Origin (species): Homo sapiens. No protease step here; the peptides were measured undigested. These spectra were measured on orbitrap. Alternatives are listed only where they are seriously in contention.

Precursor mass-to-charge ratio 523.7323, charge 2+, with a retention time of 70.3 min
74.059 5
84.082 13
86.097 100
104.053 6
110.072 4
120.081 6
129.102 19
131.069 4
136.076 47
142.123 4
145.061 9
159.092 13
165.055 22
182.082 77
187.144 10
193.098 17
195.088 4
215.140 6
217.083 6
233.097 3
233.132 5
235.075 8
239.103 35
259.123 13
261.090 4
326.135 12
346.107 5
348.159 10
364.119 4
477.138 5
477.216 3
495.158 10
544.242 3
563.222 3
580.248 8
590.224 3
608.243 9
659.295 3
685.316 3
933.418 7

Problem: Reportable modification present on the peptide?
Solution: Yes - oxidation on M1.

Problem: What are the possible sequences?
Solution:
* M[Oxidation]ESMLISGY (85%)
* MESM[Oxidation]LISGY (15%)
Too few site-determining ions to place the modification firmly.

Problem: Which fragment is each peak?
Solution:
86.10	imm(L/I)
104.05	imm(M)
136.08	imm(Y)
145.06	int. SG
182.08	y1+
217.08	int. ES
239.10	y2+
326.14	y3+
346.11	b3-H2O+
364.12	b3+
495.16	b4+
544.24	b5-CH4SO+
580.25	a5+
608.24	b5+

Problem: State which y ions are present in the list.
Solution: y1, y2 and y3.